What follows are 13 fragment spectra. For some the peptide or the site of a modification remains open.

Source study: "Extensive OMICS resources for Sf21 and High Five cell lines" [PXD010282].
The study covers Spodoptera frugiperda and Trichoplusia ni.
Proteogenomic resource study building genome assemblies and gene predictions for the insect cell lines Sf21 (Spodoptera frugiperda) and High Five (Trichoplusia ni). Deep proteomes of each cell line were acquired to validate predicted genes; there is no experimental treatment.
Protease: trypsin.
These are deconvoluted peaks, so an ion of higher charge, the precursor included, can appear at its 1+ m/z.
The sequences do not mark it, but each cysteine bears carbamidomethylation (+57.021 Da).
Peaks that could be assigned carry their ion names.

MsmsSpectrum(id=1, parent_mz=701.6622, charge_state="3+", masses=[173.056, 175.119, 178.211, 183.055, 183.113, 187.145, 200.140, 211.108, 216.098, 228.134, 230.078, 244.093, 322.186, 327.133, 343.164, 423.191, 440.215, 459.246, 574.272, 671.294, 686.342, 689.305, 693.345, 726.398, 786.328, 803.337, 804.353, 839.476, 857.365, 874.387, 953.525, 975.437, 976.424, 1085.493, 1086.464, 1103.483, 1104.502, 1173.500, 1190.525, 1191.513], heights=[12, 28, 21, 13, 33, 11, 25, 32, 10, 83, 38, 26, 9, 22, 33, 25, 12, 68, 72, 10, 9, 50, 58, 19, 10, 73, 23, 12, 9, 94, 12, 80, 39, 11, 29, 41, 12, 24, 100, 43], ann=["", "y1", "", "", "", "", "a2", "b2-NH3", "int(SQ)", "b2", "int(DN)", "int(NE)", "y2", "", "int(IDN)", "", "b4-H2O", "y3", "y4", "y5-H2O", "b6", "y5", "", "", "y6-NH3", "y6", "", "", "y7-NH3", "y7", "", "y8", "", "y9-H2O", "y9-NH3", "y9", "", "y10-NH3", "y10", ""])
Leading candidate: LNETIDNLSQTANN[+0.9840]DHFR (fairly high) / LNETIDNLSQTAN[+0.9840]NDHFR (very low)
Mods: deamidation on N14 | Formula: C87H135N27O34 | Calculated monoisotopic mass: 2101.9665 Da | Mass error: -0.8 ppm

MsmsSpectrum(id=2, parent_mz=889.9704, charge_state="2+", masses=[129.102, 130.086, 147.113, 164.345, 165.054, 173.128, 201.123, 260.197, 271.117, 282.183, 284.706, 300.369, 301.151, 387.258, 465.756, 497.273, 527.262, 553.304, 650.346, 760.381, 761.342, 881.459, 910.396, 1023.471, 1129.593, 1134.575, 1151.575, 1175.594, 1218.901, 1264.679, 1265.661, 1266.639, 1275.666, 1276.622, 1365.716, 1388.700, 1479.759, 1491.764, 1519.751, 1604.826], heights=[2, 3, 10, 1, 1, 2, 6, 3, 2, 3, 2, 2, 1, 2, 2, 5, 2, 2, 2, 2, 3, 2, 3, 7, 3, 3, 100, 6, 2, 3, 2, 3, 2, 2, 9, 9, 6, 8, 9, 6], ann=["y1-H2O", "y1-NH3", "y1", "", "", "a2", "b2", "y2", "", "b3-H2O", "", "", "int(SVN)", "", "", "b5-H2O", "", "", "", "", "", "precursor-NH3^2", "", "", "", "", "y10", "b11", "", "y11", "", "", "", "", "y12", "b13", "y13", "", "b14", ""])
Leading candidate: LSVNTIPGIEEVNMIK with a sodium ion in place of a proton (+21.982 Da); the site is not settled (fairly high)

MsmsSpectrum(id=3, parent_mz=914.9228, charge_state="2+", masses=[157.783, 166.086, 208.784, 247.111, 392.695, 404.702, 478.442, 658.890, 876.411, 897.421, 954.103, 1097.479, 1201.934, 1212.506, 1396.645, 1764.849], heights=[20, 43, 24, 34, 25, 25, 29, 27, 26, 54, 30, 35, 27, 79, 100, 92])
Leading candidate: no peptide assigned

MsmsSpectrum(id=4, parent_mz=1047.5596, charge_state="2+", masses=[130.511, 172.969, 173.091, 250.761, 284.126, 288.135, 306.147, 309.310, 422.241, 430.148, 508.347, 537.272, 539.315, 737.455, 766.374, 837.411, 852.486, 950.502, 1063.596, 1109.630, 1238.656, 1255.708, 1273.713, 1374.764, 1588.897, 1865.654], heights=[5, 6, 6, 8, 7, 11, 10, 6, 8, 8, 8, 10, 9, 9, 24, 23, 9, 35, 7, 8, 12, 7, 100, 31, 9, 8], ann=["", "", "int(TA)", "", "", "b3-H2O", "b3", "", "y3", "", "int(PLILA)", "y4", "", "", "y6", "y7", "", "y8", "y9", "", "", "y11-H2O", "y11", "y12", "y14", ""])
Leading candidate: GFTAETLTPLILATQN[+0.9840]QFK (high)
Mods: deamidation on N16 | Formula: C96H152N22O30 | Calculated monoisotopic mass: 2093.1045 Da | Mass error: +0.1 ppm

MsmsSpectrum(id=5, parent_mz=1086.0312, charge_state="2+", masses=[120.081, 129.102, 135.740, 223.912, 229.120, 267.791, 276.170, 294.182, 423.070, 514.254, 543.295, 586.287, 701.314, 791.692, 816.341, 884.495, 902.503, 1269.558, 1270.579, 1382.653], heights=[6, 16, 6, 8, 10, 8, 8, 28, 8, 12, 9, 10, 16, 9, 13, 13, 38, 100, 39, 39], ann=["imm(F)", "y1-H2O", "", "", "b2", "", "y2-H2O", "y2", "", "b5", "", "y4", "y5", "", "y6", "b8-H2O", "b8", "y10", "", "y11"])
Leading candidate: IDLGDFKLPENLN[+0.9840]DEYFK (fairly high)
Mods: deamidation on N13 | Formula: C100H147N21O33 | Calculated monoisotopic mass: 2170.0470 Da | Mass error: +0.4 ppm

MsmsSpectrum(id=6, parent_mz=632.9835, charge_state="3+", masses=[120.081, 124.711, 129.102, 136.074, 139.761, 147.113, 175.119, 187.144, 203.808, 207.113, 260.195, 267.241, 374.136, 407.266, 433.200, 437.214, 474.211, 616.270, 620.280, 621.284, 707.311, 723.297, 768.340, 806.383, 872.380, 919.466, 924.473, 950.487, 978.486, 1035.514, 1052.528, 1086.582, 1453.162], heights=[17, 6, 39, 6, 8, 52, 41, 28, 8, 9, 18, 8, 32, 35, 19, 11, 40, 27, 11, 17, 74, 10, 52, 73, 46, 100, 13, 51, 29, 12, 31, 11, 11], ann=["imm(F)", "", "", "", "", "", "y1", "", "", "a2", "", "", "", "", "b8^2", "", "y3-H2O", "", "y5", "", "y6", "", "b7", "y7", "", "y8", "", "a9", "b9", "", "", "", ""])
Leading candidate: FSPNHANPIIVSAGW[+15.9949]DR (very low)

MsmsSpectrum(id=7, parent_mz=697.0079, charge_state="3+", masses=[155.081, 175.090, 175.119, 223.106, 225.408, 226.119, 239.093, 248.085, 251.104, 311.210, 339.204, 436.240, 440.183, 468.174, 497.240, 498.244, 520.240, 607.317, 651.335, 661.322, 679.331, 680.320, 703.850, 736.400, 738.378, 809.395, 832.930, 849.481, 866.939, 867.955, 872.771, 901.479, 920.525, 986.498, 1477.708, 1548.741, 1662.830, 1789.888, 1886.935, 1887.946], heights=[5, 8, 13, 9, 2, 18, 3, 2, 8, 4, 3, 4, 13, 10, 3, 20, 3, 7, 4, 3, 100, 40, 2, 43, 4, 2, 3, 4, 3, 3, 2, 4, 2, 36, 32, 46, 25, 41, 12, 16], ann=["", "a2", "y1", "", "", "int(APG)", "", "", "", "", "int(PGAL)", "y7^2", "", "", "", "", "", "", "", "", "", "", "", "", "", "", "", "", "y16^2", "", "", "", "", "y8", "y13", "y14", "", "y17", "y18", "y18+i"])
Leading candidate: MAPGALAAGTFN[+0.9840]DRTNPLDR (medium)

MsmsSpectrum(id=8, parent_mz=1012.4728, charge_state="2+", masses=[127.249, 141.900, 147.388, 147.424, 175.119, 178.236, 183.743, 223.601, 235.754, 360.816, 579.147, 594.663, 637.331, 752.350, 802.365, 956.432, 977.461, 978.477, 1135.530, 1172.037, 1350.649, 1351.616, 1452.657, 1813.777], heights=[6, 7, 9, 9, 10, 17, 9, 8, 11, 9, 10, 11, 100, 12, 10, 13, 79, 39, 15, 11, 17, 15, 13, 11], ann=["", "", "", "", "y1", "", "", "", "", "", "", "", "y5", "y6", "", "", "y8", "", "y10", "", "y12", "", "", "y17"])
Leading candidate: IPGSSMTSQSAPQN[+0.9840]SVFER (fairly high)
Mods: deamidation on N14 | Formula: C84H134N24O32S | Calculated monoisotopic mass: 2022.9317 Da | Mass error: -0.3 ppm

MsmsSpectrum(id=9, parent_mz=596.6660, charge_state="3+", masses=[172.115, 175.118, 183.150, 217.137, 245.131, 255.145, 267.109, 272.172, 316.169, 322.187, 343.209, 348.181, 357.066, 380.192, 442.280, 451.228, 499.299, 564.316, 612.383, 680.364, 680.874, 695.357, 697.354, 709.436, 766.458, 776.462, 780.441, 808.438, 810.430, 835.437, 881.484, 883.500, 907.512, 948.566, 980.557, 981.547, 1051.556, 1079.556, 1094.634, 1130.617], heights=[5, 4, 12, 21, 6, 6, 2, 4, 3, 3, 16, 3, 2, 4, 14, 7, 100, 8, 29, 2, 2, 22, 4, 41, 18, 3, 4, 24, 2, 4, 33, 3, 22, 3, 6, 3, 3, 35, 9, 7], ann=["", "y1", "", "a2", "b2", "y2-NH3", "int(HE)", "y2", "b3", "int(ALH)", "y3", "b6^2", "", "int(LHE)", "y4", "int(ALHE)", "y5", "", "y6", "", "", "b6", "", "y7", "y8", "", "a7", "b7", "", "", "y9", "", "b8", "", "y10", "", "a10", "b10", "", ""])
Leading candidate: MLALHELVN[+0.9840]GPLGVAPR (high)
Mods: deamidation on N9 | Formula: C80H134N22O22S | Calculated monoisotopic mass: 1786.9764 Da | Mass error: -0.1 ppm

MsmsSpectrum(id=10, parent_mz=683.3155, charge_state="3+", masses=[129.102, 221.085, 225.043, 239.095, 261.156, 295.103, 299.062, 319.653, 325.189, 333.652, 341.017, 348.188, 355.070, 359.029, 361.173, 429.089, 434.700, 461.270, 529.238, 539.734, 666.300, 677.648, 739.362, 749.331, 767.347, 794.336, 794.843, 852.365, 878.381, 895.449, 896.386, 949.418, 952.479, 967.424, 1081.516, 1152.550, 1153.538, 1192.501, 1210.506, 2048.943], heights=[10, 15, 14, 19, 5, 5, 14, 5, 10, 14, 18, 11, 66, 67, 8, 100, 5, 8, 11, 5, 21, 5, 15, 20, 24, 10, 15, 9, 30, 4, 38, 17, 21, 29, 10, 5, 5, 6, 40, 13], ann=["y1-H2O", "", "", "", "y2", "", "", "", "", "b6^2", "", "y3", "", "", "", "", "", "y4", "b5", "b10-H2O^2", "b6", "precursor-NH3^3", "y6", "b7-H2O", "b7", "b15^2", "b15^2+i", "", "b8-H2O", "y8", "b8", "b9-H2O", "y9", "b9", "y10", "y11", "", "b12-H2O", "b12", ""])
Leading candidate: [+27.9949]-GTRGEHTEAEGGVYDISNK (fairly high)
Mods: formylation on the N-terminus | Formula: C84H130N26O34 | Calculated monoisotopic mass: 2046.9243 Da | Mass error: +0.2 ppm

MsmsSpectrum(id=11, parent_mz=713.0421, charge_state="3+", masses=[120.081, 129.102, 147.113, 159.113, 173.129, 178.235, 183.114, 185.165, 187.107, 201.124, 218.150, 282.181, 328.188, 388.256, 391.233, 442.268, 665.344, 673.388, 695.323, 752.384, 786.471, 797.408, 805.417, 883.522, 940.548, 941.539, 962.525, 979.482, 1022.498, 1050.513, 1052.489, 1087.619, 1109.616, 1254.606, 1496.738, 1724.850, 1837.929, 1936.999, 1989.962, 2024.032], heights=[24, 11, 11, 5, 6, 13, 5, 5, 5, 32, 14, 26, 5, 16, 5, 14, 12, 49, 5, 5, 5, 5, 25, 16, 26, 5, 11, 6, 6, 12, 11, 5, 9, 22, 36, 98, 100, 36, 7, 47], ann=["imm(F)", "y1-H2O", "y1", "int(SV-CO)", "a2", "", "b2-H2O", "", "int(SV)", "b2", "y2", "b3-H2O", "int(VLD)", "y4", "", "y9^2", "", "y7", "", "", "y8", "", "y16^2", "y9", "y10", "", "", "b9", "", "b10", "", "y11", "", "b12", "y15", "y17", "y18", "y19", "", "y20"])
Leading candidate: LSVLDLSDNAFGPIGVEGLAK with a sodium ion in place of a proton (+21.982 Da) (unlocalised) (fairly high)

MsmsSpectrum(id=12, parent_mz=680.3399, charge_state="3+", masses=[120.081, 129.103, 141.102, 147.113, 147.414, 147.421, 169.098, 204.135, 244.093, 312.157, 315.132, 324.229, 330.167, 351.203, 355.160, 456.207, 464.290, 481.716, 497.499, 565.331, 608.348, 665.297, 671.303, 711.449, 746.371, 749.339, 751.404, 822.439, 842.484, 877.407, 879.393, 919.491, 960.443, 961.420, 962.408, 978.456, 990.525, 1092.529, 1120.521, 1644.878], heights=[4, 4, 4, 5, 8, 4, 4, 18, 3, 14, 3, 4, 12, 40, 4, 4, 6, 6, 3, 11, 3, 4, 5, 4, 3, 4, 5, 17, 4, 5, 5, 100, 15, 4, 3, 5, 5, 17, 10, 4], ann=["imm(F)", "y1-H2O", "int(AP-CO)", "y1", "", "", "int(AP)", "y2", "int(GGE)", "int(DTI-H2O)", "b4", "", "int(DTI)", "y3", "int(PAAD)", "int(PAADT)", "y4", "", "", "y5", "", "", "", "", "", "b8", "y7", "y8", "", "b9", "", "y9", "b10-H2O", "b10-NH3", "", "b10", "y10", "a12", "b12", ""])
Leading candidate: AGGEVELAQTAAPAADTIFGK and a sodium ion in place of a proton (+21.982 Da), position not fixed by the fragments (fairly high)

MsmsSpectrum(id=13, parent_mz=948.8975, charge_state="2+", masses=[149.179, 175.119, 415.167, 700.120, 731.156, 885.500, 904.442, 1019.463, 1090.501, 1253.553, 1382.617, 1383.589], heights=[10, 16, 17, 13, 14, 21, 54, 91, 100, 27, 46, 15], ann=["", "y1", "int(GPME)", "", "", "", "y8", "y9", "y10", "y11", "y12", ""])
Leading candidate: NDGPMEYAN[+0.9840]ACENAIAR (fairly high)
Mods: deamidation on N9 | Formula: C76H117N23O30S2 | Calculated monoisotopic mass: 1895.7778 Da | Mass error: +1.4 ppm